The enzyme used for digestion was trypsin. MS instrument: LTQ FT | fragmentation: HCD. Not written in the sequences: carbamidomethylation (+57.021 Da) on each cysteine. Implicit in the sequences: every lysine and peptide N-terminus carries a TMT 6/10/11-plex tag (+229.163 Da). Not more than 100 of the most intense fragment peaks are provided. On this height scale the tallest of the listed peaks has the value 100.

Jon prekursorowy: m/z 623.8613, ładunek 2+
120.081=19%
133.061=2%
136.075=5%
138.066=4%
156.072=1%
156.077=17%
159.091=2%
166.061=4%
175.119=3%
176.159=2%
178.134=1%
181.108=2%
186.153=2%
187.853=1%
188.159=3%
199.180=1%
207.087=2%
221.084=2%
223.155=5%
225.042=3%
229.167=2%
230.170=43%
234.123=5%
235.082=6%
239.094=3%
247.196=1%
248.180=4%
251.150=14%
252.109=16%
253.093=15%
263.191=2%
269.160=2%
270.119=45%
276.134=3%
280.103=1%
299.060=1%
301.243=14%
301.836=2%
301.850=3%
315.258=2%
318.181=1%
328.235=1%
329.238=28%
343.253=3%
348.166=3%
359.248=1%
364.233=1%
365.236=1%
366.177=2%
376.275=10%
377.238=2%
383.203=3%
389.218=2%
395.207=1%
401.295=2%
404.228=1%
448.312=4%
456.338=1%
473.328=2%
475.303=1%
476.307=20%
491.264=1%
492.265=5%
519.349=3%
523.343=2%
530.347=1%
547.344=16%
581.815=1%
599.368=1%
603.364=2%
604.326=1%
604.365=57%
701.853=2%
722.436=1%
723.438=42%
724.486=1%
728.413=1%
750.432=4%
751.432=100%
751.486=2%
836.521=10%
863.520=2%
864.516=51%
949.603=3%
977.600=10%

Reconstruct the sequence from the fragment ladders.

The precursor at m/z 623.8613, charge 2+, has a neutral mass of 1245.708 Da.

The y ladder begins at 19.018 (water plus a proton) and is read from the C-terminus:
y1 133.061: +114.043 = N
y2 270.119: +137.058 = H
y3 383.203: +113.084 = L/I
Last y ion to MH+: 863.51 = a gap of unknown composition

For the b series, read from the N-terminus and start from a proton (1.007):
b1 329.238: +328.231 = V with the terminal +229.16
b2 476.307: +147.069 = F
b3 547.344: +71.037 = A
b4 604.365: +57.021 = G
b5 751.432: +147.067 = F
b6 864.516: +113.084 = L/I
b7 977.600: +113.084 = L/I
Beyond the last b ion, up to the whole peptide (MH+, less water): 251.10 = a mass that would fit H + N

The peptide comes out as VFAGFLLHN, calculated mass 1245.707 Da. The masses do not tell L from I, so that choice is not read from the ladders.

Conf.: very strong, 99%
Peaks accounted for:
mz,ion
120.081,imm F
133.061,y1
223.155,int LH-28
230.170,cleaved tag
251.150,int LH
252.109,y2-18
253.093,y2-17
270.119,y2
276.134,int FAG
301.243,a1
318.181,int GFL
329.238,b1
364.233,int LLH
366.177,y3-17
383.203,y3
389.218,int AGFL
448.312,a2
476.307,b2
519.349,a3
547.344,b3
604.365,b4
723.438,a5
751.432,b5
836.521,a6
864.516,b6
949.603,a7
977.600,b7